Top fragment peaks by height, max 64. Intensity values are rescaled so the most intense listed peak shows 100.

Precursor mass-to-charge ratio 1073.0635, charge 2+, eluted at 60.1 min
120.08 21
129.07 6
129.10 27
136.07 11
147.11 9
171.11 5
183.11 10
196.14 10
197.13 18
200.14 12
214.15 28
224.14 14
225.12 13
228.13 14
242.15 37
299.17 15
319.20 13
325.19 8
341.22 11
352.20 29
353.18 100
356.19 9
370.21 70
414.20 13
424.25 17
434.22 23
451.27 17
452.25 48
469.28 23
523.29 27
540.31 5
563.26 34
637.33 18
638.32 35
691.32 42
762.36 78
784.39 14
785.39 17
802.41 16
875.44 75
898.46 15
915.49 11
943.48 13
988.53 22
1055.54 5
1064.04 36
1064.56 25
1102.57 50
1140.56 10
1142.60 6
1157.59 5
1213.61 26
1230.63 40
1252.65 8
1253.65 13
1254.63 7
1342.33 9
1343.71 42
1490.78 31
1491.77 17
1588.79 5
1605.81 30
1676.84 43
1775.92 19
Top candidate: QLQVADFLQNILAQEDTAK
Probability correct: 0.99
Molecular formula: C94H153N25O32
Matched intensity: 88%
Source protein: Outer kinetochore KNL1 complex subunit ZWINT (ZWINT, O95229)
Protein positions: 56-74
Species: Homo sapiens
Measured neutral mass: 2144.112 Da
Order not shown by the fragments: Q1-L2, T17-A18
Interpreted peaks:
* 120.08 = imm F
* 129.10 = y1-H2O
* 147.11 = y1
* 171.11 = int VA
* 200.14 = y2-H2O
* 214.15 = a2
* 224.14 = b2-H2O
* 225.12 = b2-NH3
* 228.13 = int QV
* 242.15 = b2
* 299.17 = int QVA
* 319.20 = y3
* 341.22 = int LQV
* 352.20 = b3-H2O
* 353.18 = b3-NH3
* 356.19 = int LQN
* 370.21 = b3
* 414.20 = int QVAD
* 434.22 = y4
* 451.27 = b4-H2O
* 452.25 = b4-NH3
* 469.28 = b4
* 523.29 = b5-NH3
* 540.31 = b5
* 563.26 = y5
* 637.33 = b6-H2O
* 638.32 = b6-NH3
* 691.32 = y6
* 762.36 = y7
* 784.39 = b7-H2O
* 802.41 = b7
* 875.44 = y8
* 898.46 = b8-NH3
* 915.49 = b8
* 943.48 = y17-H2O^2+
* 988.53 = y9
* 1064.04 = precursor-H2O^2+
* 1102.57 = y10
* 1140.56 = b10-NH3
* 1157.59 = b10
* 1213.61 = y11-NH3
* 1230.63 = y11
* 1253.65 = b11-NH3
* 1343.71 = y12
* 1490.78 = y13
* 1588.79 = y14-NH3
* 1605.81 = y14
* 1676.84 = y15
* 1775.92 = y16

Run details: Sample from Homo sapiens. Tandem mass spectra were obtained by HCD.